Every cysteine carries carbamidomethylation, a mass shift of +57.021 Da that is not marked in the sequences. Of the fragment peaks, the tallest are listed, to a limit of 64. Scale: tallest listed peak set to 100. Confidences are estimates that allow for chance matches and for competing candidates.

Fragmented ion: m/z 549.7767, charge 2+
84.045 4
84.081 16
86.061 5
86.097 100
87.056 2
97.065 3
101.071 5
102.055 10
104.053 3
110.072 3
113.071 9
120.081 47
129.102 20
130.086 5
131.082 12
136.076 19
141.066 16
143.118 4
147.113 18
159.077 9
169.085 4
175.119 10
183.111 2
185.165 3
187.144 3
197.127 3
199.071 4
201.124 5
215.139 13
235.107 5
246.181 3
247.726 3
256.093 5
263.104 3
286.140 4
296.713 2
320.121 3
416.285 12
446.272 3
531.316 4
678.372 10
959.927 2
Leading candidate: GTDFFDGIVK [50%]; alternatively GTDFFDGLVK [50%]
Measured neutral mass: 1097.539 Da
Interpreted peaks (top candidate): K-NH3 immonium 84.081; L/I immonium 86.097; F immonium 120.081; y(1)-H2O 129.102; y(1)-NH3 130.086; a(2) 131.082; b(2)-H2O 141.066; y(1) 147.113; b(2) 159.077; int. DF-CO 235.107; y(2) 246.181; b(3)-H2O 256.093; int. DF 263.104; int. DGI 286.140; int. FDG 320.121; y(4) 416.285; y(5) 531.316; y(6) 678.372

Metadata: Fecal proteins reduced (DTT), alkylated (iodoacetamide), SP3 bead clean-up, trypsin digestion, two peptide elution fractions; nanoLC on Acclaim PepMap C18 coupled via TriVersa NanoMate to Q Exactive HF, full MS 350-1550 m/z at 120,000 resolution, label-free. The sample: organism: human gut metagenome; material: feces. Protease for the digest: trypsin. Instrument of acquisition: Q Exactive HF.